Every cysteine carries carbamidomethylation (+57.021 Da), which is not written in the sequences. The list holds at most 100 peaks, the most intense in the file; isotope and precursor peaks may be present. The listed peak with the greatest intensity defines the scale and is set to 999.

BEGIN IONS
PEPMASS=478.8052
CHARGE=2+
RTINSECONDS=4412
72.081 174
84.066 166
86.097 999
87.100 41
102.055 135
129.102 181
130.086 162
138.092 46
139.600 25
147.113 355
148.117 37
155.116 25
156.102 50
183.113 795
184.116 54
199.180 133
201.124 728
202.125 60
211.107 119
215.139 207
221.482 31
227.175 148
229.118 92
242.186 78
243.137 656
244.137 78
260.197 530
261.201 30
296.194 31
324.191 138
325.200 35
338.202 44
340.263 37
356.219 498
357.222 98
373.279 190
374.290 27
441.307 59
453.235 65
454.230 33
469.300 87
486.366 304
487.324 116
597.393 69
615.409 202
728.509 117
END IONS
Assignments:
m/z 147.113: y1 +K
m/z 260.197: y2 +L
m/z 373.279: y3 +I
m/z 486.366: y4 +L
m/z 615.409: y5 +E
m/z 229.118: b2 +EV
m/z 129.102: y1-H2O
m/z 130.086: y1-NH3
m/z 242.186: y2-H2O
m/z 597.393: y5-H2O
m/z 211.107: b2-H2O
m/z 324.191: b3-H2O
m/z 453.235: b4-H2O
m/z 102.055: a1
m/z 201.124: a2
m/z 199.180: int(LI-CO)
m/z 227.175: int(LI)
m/z 356.219: int(LEL)
m/z 469.300: int(LELI)
m/z 72.081: imm V
m/z 86.097: imm L/I
m/z 87.100: imm L/I iso1
m/z 148.117: y1 iso1
m/z 202.125: a2 iso1
m/z 261.201: y2 iso1
m/z 357.222: int(LEL) iso1
Likeliest peptide: EVLELILK (99%)
Modifications: none
Theoretical neutral mass: 955.5954 Da
Precursor error: +0.5 ppm
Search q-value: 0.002
Organism: Streptococcus pneumoniae
Measured neutral mass: 955.596 Da
Residues whose order the peaks leave open: E1-V2

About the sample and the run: Species in the dataset: Streptococcus pneumoniae TIGR4 and Streptococcus pneumoniae D39. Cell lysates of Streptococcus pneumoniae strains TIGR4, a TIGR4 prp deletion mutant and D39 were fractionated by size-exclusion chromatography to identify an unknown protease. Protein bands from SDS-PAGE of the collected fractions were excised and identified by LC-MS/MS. Conditions of this sample: strain: D39; genotype: wild type; material: cell lysate; extract: size-exclusion fractions 4-5, >10 kDa, SDS-PAGE band. Digestion was done with trypsin. Which instrument? Q Exactive HF.